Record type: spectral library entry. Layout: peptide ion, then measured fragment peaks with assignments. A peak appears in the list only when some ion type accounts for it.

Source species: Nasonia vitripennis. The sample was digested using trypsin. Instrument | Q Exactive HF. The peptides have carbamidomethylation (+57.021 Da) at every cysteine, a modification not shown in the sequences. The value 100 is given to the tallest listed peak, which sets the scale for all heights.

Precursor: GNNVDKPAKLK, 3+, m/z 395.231
[84.081 58] [imm. K-NH3]
[86.097 16] [imm. L/I]
[87.056 8] [imm. N]
[129.102 100] [y1-H2O]
[130.086 20] [y1-NH3]
[147.112 33] [y1]
[155.045 13] [b2-NH3]
[172.072 18] [b2]
[260.197 8] [y2]
[269.086 5] [b3-NH3]
[278.694 15] [y5 2+]
[297.192 5] [internal KPA]
[342.742 5] [y6 2+]
[400.253 9] [y7 2+]
[410.277 5] [internal PAKL]
[449.788 5] [y8 2+]
[498.292 5] [y9-NH3 2+]
[506.811 13] [y9 2+]
[556.381 39] [y5]
[799.501 5] [y7]
Certainty: very high, 99%

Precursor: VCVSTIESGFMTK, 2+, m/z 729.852
[120.080 2] [imm. F]
[129.102 6] [y1-H2O]
[133.043 5] [imm. C(cam)]
[147.113 4] [y1]
[169.097 5] [internal VS-H2O]
[187.108 3] [internal VS]
[215.139 2] [internal TI]
[232.111 40] [a2]
[248.159 8] [y2]
[260.106 100] [b2]
[347.137 5] [internal CVS]
[359.173 17] [b3]
[379.199 9] [y3]
[446.203 3] [b4]
[526.266 5] [y4]
[583.290 11] [y5]
[670.321 22] [y6]
[781.356 4] [y7-H2O]
[799.362 26] [y7]
[912.447 20] [y8]
[1013.494 20] [y9]
[1082.514 5] [y10-H2O]
[1100.527 69] [y10]
[1181.583 4] [y11-H2O]
[1199.597 50] [y11]
[1359.634 5] [y12]
Certainty: very high, 99%

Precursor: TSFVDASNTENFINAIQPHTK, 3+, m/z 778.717
[161.092 21] [a2]
[189.087 27] [b2]
[219.148 31] [internal FV-CO]
[233.164 25] [internal FI-CO]
[235.117 17] [internal PH]
[247.143 11] [internal FV]
[261.159 40] [internal FI]
[318.144 65] [b3-H2O]
[336.155 35] [b3]
[362.170 13] [internal FVD]
[385.218 15] [y3]
[464.258 11] [y4-H2O]
[482.271 100] [y4]
[592.319 16] [y5-H2O]
[593.305 27] [y5-NH3]
[610.331 24] [y5]
[723.415 20] [y6]
[794.455 23] [y7]
[908.492 82] [y8]
[1021.581 38] [y9]
[1168.658 14] [y10]
[1282.691 26] [y11]
Certainty: very high, 99%